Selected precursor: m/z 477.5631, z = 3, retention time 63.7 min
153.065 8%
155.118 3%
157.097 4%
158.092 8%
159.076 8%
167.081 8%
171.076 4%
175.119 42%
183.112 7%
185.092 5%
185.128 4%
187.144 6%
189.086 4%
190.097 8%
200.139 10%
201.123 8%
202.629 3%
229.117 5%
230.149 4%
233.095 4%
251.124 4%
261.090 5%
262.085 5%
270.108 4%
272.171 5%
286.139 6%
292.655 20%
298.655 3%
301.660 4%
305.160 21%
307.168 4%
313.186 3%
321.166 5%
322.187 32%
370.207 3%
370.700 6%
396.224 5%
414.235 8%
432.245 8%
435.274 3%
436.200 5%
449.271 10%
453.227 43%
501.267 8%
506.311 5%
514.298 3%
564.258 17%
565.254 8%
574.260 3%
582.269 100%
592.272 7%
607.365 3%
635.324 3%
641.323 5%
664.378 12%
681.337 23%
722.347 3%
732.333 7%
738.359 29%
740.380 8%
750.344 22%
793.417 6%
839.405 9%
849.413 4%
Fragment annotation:
| m/z | ion |
|---|---|
| 175.119 | y1 |
| 322.187 | y2 |
| 453.227 | y3 |
| 582.269 | y4 |
| 681.337 | y5 |
| 738.359 | y6 |
| 839.405 | y7 |
| 230.149 | b2 |
| 432.245 | b4 |
| 592.272 | b5 |
| 750.344 | b7 |
| 849.413 | b8 |
| 158.092 | y1-NH3 |
| 305.160 | y2-NH3 |
| 436.200 | y3-NH3 |
| 564.258 | y4-H2O |
| 313.186 | b3-H2O |
| 157.097 | b3-H2O++ |
| 414.235 | b4-H2O |
| 574.260 | b5-H2O |
| 732.333 | b7-H2O |
| 722.347 | a7 |
| 159.076 | internal TG |
| 201.123 | internal VE-CO |
| 229.117 | internal VE |
| 233.095 | internal EM-CO |
| 261.090 | internal EM |
| 262.085 | internal TC[+57.0215] |
| 286.139 | internal GVE |
Top candidate: KTTTC[+57.0215]TGVEMFR, confident, 99%
Formula: C59H99N17O20S2
Error: -1.3 ppm
Backbone bonds with an ion: 9 of 11
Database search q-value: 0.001
From protein: Elongation factor Tu (tuf1, Q5LMR5)
Organism: Ruegeria pomeroyi
Measured neutral mass: 1429.667 Da
Residues whose order the peaks leave open: K1-T2

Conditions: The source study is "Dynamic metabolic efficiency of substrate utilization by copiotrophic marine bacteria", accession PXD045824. Organisms in this study: Alteromonas macleodii and Ruegeria pomeroyi DSS-3. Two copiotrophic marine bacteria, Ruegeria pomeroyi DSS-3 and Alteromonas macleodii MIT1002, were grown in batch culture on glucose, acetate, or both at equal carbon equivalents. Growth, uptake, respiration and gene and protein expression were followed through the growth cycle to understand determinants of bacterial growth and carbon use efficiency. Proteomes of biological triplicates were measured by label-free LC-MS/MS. Recorded for this sample: strain: DSS-3; material: cells; medium: acetate. Enzyme used for proteolysis: trypsin. Measured on Orbitrap Fusion.